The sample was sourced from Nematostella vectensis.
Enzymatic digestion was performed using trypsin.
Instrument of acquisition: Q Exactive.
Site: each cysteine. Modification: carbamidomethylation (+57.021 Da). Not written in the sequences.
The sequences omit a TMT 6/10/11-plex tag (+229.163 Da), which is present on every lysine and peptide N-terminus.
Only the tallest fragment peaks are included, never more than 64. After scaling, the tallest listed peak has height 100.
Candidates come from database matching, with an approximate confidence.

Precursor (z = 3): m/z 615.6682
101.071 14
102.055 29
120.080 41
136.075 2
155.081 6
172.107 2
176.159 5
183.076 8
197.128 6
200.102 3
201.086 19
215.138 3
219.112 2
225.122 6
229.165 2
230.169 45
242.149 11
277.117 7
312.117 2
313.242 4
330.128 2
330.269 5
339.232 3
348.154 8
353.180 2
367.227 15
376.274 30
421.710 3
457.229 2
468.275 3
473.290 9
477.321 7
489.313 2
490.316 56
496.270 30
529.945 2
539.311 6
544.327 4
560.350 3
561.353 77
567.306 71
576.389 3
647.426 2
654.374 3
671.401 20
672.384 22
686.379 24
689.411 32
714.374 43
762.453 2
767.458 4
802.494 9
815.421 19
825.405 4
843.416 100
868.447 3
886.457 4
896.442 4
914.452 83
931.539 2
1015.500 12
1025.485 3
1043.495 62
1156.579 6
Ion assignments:
m/z 376.274: y1 +K
m/z 490.316: y2 +N
m/z 561.353: y3 +A
m/z 689.411: y4 +Q
m/z 802.494: y5 +L
m/z 931.539: y6 +E
m/z 367.227: b1 +H
m/z 496.270: b2 +E
m/z 567.306: b3 +A
m/z 714.374: b4 +F
m/z 843.416: b5 +E
m/z 914.452: b6 +A
m/z 1043.495: b7 +E
m/z 1156.579: b8 +L
m/z 473.290: y2-17
m/z 544.327: y3-17
m/z 671.401: y4-18
m/z 672.384: y4-17
m/z 825.405: b5-18
m/z 896.442: b6-18
m/z 1025.485: b7-18
m/z 339.232: a1
m/z 468.275: a2
m/z 539.311: a3
m/z 686.379: a4
m/z 815.421: a5
m/z 886.457: a6
m/z 1015.500: a7
m/z 172.107: QA-28 internal
m/z 183.076: EA-18 internal
m/z 200.102: QA internal
m/z 201.086: EA internal
m/z 219.112: AF internal
m/z 242.149: LQ internal
m/z 277.117: FE internal
m/z 312.117: EAE-18 internal
m/z 330.128: EAE internal
m/z 348.154: EAF internal
m/z 101.071: immonium Q
m/z 102.055: immonium E
m/z 120.080: immonium F
m/z 230.169: intact tag
Peptide matches:
#1 HEAFEAELQANK | secure, 99%
Mods: only the fixed ones
Molecular formula: C76[13C]8H131N19[15N]2O25
Mass error: -0.3 ppm
Intensity explained: 92%
Bond coverage: 11 of 11
Protein match: Spectrin beta chain (NEMVEDRAFT_v1g165235, A7S1C0)
Stretches of unproven order: none